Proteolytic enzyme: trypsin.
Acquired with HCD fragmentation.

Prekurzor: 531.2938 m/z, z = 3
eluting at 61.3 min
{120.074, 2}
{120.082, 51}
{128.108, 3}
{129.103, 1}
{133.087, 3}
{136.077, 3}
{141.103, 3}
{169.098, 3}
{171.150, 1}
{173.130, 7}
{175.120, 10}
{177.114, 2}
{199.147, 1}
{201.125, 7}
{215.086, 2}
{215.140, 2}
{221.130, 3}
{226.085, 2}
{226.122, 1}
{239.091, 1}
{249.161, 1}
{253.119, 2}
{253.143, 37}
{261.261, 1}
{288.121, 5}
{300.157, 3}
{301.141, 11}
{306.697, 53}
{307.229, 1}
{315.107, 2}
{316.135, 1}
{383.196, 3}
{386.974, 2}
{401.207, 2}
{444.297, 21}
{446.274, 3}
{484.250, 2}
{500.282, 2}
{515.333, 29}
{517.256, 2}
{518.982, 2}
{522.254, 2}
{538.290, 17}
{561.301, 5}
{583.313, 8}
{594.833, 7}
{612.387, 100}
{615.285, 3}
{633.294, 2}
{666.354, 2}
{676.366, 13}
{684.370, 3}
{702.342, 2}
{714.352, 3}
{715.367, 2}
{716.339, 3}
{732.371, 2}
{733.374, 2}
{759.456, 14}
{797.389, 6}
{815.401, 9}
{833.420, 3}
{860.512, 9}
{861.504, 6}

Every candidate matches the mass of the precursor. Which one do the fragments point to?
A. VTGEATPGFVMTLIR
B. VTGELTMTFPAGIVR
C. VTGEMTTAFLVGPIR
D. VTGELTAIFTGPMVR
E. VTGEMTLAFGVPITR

VTGELTMTFPAGIVR, listed as B.

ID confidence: 99%
Annotation: y1 (175.120), y4 (444.297), y5 (515.333), y6 (612.387), y6++ (306.697), y7 (759.456), y8 (860.512), b2 (201.125), b5 (500.282), b7 (732.371), b8 (833.420), y10-NH3++ (538.290), y11-NH3++ (594.833), b6-H2O (583.313), b7-H2O (714.352), b8-H2O (815.401), a2 (173.130), int PA-CO (141.103), int PA (169.098), int LT (215.140), int PAG (226.122), int TGE (288.121), int GEL (300.157), int TGEL (401.207), immonium F (120.082)